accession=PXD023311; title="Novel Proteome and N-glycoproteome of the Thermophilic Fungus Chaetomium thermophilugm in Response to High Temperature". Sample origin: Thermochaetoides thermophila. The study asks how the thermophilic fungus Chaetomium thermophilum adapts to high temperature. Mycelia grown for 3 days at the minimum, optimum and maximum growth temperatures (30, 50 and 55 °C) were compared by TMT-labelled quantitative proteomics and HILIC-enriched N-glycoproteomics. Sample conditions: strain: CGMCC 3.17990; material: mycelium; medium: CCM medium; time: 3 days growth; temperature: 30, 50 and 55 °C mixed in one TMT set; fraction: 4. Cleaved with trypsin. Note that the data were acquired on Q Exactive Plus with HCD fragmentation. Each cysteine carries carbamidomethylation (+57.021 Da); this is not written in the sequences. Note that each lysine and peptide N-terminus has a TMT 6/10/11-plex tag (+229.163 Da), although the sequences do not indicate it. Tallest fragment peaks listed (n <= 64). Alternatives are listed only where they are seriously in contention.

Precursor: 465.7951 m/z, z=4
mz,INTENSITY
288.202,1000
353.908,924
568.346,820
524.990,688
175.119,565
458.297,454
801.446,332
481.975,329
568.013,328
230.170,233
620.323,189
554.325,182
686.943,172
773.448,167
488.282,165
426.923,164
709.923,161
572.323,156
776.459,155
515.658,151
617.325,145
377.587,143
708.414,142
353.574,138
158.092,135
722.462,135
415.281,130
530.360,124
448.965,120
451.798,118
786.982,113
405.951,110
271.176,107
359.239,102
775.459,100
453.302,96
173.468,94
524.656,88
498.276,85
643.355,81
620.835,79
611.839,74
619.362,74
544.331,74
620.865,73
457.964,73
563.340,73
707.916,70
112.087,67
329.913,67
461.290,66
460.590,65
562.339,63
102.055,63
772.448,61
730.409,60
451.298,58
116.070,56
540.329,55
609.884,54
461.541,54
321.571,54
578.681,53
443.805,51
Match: KKDALEAEIR (prob. 90%)
Modifications: only the fixed ones; Chemical formula: C74[13C]12H149N18[15N]3O23; Matched intensity: 56%; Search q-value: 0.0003; Precursor neutral mass: 1859.151 Da
Peak labels: imm(E) = 102.055 | imm(R-NH3) = 112.087 | y1-NH3 = 158.092 | y1 = 175.119 | intact tag = 230.170 | y2-NH3 = 271.176 | y2 = 288.202 | b3+++ = 353.908 | b4+++ = 377.587 | b5+++ = 415.281 | b6+++ = 458.297 | precursor-H2O++++ = 461.290 | precursor-NH3++++ = 461.541 | b7+++ = 481.975 | y4 = 488.282 | b8+++ = 524.990 | b3++ = 530.360 | KDA internal = 544.331 | y5 = 617.325 | b6++ = 686.943 | b7++ = 722.462 | y6 = 730.409 | b8++ = 786.982 | y7 = 801.446